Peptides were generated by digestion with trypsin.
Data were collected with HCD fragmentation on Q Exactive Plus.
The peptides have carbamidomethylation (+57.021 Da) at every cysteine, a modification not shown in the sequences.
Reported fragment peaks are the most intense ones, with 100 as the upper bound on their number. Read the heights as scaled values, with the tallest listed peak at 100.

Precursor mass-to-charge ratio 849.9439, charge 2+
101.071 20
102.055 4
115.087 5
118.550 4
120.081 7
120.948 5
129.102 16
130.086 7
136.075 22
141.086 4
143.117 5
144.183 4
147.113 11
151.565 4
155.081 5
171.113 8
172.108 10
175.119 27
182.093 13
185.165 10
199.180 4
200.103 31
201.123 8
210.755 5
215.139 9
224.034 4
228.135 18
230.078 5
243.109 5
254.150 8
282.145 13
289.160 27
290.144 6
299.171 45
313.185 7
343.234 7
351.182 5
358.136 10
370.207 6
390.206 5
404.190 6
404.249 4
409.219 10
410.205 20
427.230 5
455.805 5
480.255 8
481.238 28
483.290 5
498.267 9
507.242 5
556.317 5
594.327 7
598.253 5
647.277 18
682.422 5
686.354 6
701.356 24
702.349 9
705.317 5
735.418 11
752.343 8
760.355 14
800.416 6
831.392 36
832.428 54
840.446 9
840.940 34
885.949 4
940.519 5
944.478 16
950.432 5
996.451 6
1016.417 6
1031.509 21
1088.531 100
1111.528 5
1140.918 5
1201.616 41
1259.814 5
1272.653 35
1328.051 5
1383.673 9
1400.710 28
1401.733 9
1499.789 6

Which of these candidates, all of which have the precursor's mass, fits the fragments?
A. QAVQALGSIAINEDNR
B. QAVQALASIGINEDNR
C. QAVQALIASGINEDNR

A

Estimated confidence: almost certain, 99%
Interpreted peaks:
a1	101.07
imm E	102.06
internal AV-CO	143.12
internal AV	171.11
a2	172.11
y1	175.12
b2-H2O	182.09
b2	200.10
internal SI	201.12
internal VQ	228.14
internal DN	230.08
b3-NH3	282.15
y2	289.16
b3	299.17
internal QAL	313.19
internal AVQA	370.21
y3	404.19
b4-H2O	409.22
b4-NH3	410.21
b4	427.23
b5-H2O	480.26
b5-NH3	481.24
b5	498.27
b6-NH3	594.33
y5	647.28
y6	760.36
y7	831.39
prec-H2O(2+)	840.94
y8	944.48
y9	1031.51
y10	1088.53
y11	1201.62
y12	1272.65
y13-NH3	1383.67
y13	1400.71
y14	1499.79